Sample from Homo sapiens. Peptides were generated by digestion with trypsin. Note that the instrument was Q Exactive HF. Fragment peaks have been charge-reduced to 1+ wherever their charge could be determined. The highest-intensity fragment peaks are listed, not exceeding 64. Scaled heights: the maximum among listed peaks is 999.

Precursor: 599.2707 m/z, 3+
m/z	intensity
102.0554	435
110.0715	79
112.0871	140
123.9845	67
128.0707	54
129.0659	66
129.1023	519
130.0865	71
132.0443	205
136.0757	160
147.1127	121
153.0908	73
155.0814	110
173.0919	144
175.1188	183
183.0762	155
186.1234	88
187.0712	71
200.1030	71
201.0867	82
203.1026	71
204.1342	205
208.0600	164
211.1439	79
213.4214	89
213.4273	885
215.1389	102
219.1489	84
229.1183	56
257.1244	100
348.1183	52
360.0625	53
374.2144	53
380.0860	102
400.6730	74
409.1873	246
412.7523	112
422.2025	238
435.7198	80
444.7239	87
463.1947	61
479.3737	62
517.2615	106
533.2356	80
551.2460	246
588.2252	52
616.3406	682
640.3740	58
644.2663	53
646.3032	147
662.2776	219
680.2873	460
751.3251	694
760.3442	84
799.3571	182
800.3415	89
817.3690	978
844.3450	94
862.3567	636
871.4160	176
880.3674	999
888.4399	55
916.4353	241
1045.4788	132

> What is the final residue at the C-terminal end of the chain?
Lysine [K].

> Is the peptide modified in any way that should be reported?
Yes, the peptide carries dioxidation on W14.

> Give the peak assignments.
102.06 -> imm. E, 129.10 -> y1-H2O, 130.09 -> y1-NH3, 147.11 -> y1, 173.09 -> internal EA-CO, 183.08 -> internal EA-H2O, 186.12 -> y2-H2O, 187.07 -> internal GE, 201.09 -> internal EA, 203.10 -> internal TT, 204.13 -> y2, 229.12 -> internal VE, 348.12 -> internal EW(+31.99), 400.67 -> b8-NH3²⁺, 409.19 -> b8²⁺, 422.20 -> y3, 517.26 -> b5, 533.24 -> y4-H2O, 551.25 -> y4, 646.30 -> b6, 662.28 -> y5-H2O, 680.29 -> y5, 751.33 -> y6, 760.34 -> b7, 799.36 -> b8-H2O, 800.34 -> b8-NH3, 817.37 -> b8, 862.36 -> y7-H2O, 880.37 -> y7, 888.44 -> a9, 916.44 -> b9, 1045.48 -> b10

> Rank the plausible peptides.
  KTTGEENGVEAEEW(+31.99)GK 0.90

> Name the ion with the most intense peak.
m/z 880.3674: y7, the last 7 residues (EAEEWGK), charge 1+.

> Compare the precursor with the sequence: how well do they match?
With a calculated m/z of 599.2709, the error comes to -0.3 ppm.

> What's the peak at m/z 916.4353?
The peak at m/z 916.4353 is b9: the first 9 residues (KTTGEENGV), charge 1+.